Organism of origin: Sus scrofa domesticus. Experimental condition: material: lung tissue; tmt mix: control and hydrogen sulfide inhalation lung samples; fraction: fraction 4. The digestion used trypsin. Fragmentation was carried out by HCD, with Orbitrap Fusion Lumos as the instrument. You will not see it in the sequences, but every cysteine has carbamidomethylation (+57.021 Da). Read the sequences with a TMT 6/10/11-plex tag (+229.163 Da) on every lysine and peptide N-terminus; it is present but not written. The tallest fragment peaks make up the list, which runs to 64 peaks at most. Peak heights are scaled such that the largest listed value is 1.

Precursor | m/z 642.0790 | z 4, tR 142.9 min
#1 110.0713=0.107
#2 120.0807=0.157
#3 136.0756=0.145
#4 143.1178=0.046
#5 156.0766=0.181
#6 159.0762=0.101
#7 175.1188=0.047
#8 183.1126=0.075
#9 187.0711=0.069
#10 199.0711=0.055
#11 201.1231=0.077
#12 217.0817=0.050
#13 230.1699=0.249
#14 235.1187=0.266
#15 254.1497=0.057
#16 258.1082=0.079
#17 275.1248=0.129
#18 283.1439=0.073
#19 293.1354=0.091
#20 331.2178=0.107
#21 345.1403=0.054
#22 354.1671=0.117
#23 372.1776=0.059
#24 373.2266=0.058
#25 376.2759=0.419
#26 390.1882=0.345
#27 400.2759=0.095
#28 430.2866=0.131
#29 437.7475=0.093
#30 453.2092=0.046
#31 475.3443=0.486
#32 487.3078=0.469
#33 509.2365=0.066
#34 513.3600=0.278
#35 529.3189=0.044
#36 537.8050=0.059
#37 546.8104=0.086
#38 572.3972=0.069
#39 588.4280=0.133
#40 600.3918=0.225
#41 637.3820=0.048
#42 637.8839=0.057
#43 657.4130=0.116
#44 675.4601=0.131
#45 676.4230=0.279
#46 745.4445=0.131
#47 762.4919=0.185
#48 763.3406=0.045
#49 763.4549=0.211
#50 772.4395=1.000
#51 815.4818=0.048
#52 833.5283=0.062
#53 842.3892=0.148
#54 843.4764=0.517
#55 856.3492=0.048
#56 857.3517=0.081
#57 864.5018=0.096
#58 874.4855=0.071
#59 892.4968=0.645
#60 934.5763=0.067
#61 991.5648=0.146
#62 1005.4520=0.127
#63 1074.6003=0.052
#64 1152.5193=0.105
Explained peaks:
156.08  y1 +H
293.14  y2 +H
390.19  y3 +P
842.39  y7
1005.45  y8 +Y
1152.52  y9 +F
331.22  b1 +T
430.29  b2 +V
487.31  b3 +G
600.39  b4 +L
657.41  b5 +G
772.44  b6 +D
843.48  b7 +A
275.12  y2-H2O
372.18  y3-H2O
509.24  y4-H2O
572.40  a4
815.48  a7
159.08  internal-SA
183.11  internal-IS-H2O
187.07  internal-DA
199.07  internal-SE-H2O
201.12  internal-IS
217.08  internal-SE
235.12  internal-HP
258.11  internal-AEG
345.14  internal-SAEG
453.21  internal-SEVH
110.07  imm(H)
120.08  imm(F)
136.08  imm(Y)
230.17  tag ion
Proposed sequence: TVGLGDAISAEGLFYSEVHPHH
Confidence: near certain
Chemical formula: C113[13C]4H174N29[15N]O35
Calculated monoisotopic mass: 2564.2862 Da
Matched intensity: 55%
Bonds covered: 13 of 21
Stretches of unproven order: I8-L13, S16-H19